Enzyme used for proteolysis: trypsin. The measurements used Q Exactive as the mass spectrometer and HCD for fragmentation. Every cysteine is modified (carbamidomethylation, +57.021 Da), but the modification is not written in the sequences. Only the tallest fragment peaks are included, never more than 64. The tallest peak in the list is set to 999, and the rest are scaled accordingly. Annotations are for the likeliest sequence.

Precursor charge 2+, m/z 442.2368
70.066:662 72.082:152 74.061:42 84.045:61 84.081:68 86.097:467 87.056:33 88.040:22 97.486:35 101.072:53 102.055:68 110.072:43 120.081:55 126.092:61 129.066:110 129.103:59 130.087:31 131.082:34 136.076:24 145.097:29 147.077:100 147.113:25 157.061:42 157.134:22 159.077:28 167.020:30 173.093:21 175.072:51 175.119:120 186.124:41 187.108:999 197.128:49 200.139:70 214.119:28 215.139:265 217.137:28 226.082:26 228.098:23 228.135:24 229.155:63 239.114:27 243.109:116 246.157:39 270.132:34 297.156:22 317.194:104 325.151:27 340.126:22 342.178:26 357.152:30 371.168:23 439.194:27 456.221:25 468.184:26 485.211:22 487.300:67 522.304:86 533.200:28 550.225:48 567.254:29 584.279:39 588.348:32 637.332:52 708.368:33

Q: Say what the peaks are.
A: 187.108 y2; 70.066 Imm-P; 86.097 Imm-L/I; 72.082 Imm-V; 243.109 b3; 129.066 b2; 84.045 Imm-Q-NH3; 101.072 a2; 186.124 internal NV-CO; 584.279 b6; 87.056 Imm-N; 357.152 internal NQN; 567.254 b6-NH3; 214.119 internal NV; 342.178 internal QNV; 226.082 b3-NH3; 468.184 b5-NH3; 456.221 internal NQNV; 371.168 b4; 485.211 b5

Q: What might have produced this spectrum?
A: GANQNVIPA
P(correct): 0.98